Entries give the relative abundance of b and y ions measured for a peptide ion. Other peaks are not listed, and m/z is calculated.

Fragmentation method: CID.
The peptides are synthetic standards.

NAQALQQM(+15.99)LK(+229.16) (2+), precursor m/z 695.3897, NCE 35
314.146[262] [b3],376.276[983] [y1],385.183[344] [b4],446.760[33] [y5++],489.360[508] [y2],498.267[443] [b5],503.302[98] [y6++],538.820[131] [y7++],602.850[787] [y8++],626.326[344] [b6]
636.395[574] [y3],638.368[295] [y9++],754.384[229] [b7],764.454[885] [y4],892.512[1000] [y5],901.420[213] [b8],1005.596[558] [y6],1014.504[394] [b9],1076.634[508] [y7],1204.692[33] [y8]

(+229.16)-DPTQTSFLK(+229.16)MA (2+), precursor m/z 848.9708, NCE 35
345.197[375] [b1],578.353[125] [y3],671.356[125] [b4],676.876[31] [y10++],691.437[125] [y4],738.927[469] [b9++],772.404[125] [b5],804.447[1000] [b10++],838.506[62] [y5],859.436[62] [b6]
925.538[125] [y6],1006.504[31] [b7],1026.586[94] [y7],1119.588[125] [b8],1154.644[62] [y8],1352.745[406] [y10]

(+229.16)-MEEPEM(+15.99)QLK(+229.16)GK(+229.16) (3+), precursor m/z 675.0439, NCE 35
490.253[10] [b2],589.870[10] [y6++],619.296[20] [b3],654.391[1000] [y7++],702.918[20] [y8++]

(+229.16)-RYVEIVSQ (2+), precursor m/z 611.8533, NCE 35
234.108[260] [y2],333.177[39] [y3],386.271[104] [b1],389.226[636] [b4++],446.261[688] [y4],495.303[1000] [b6++],538.819[922] [b7++],549.335[65] [b2],575.304[39] [y5],648.403[65] [b3]
777.446[234] [b4],837.435[39] [y7],890.530[428] [b5],989.598[675] [b6],1076.630[195] [b7]

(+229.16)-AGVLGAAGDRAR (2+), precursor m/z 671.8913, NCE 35
246.156[150] [y2],301.207[60] [b1],358.229[120] [b2],402.257[460] [y3],443.746[20] [y9++],457.297[220] [b3],493.281[20] [y10++],517.284[20] [y4],521.791[50] [y11++],549.317[100] [b10++]
570.381[220] [b4],574.306[30] [y5],584.835[900] [b11++],627.403[250] [b5],645.343[130] [y6],698.440[140] [b6],716.380[50] [y7],769.477[100] [b7],773.401[70] [y8],826.498[50] [b8]
886.485[60] [y9],941.525[1000] [b9],985.554[20] [y10],1042.575[30] [y11],1097.626[40] [b10],1168.664[130] [b11]

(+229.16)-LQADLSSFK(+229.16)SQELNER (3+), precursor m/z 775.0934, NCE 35
343.254[80] [b1],418.204[20] [y3],471.313[90] [b2],531.289[150] [y4],542.350[40] [b3],616.843[40] [y8++],657.377[530] [b4],660.331[30] [y5],690.378[50] [y9++],724.929[150] [b9++]
733.894[60] [y10++],788.390[20] [y6],832.475[100] [b11++],833.952[1000] [y12++],857.493[60] [b6],875.422[120] [y7],891.465[50] [y13++],896.996[220] [b12++],926.984[100] [y14++],944.525[30] [b7]
953.538[100] [b13++],991.013[220] [y15++],1010.559[150] [b14++],1075.081[250] [b15++],1091.593[20] [b8],1232.680[20] [y8],1379.748[20] [y9]